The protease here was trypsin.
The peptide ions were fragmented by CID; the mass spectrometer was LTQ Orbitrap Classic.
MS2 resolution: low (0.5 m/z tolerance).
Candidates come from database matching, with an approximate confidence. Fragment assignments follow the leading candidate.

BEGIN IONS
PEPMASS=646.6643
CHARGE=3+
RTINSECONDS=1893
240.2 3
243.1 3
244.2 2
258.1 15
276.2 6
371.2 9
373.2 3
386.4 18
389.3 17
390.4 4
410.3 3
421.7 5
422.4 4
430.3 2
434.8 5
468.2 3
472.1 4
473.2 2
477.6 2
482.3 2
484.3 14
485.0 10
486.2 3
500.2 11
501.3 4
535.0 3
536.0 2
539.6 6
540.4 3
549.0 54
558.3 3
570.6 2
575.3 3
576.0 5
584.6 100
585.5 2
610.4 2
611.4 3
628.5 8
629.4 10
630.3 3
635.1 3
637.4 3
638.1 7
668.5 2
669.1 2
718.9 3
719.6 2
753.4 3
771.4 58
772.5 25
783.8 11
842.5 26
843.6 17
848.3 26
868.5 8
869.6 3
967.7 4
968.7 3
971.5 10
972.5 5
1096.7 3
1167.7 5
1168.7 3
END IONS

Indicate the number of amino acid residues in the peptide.
The peptide has 20 residues.

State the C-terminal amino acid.
K, that is, lysine.

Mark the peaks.
584.6 -> b13 2+; 771.4 -> y7; 549.0 -> b12 2+; 842.5 -> y8; 848.3 -> b18 2+; 772.5 -> y7 13C; 386.4 -> y7 2+; 843.6 -> y8 13C; 484.3 -> b11 2+ or y4-H2O; 783.8 -> b17 2+; 629.4 -> b7; 971.5 -> y9; 868.5 -> b10; 972.5 -> y9 13C; 421.7 -> y8 2+; 434.8 -> b10 2+; 1167.7 -> b13; 967.7 -> b11; 718.9 -> b16 2+; 611.4 -> b7-H2O; 869.6 -> b10 13C; 558.3 -> b6; 630.3 -> b7 13C; 373.2 -> y3; 1096.7 -> b12; 1168.7 -> b13 13C; 968.7 -> b11 13C; 668.5 -> b15 2+

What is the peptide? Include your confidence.
#1 KSAEAAAPAAVEAPATEEPK 99%